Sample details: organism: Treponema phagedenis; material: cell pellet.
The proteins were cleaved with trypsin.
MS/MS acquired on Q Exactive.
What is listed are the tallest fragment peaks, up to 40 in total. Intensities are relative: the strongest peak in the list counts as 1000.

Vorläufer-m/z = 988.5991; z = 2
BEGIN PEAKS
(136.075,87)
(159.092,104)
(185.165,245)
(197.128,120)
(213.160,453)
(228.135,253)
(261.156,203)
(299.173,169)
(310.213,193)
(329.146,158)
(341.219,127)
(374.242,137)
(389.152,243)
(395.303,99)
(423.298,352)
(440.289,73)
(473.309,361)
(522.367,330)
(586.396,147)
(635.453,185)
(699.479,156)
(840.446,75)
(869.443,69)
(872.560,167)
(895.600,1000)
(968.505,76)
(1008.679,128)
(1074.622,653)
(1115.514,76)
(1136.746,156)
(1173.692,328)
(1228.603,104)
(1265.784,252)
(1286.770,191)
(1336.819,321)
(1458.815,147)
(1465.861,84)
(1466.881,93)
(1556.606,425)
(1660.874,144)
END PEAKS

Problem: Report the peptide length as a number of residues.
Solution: Length: 18 residues.

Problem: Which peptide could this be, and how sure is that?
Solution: VLVQAEAEQIPVLIVINK
Conf.: 0.99

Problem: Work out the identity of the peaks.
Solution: [(185.165, "a2"), (197.128, "int. PV"), (213.160, "b2"), (228.135, "int. VQ"), (261.156, "y2"), (299.173, "int. VQA"), (310.213, "int. IPV"), (329.146, "int. QAE"), (341.219, "int. LVQ"), (374.242, "y3"), (423.298, "int. IPVL"), (440.289, "b4"), (473.309, "y4"), (522.367, "int. PVLIV"), (586.396, "y5"), (635.453, "int. PVLIVI"), (699.479, "y6"), (840.446, "b8"), (895.600, "y8"), (968.505, "b9"), (1008.679, "y9"), (1136.746, "y10"), (1265.784, "y11"), (1336.819, "y12"), (1465.861, "y13")]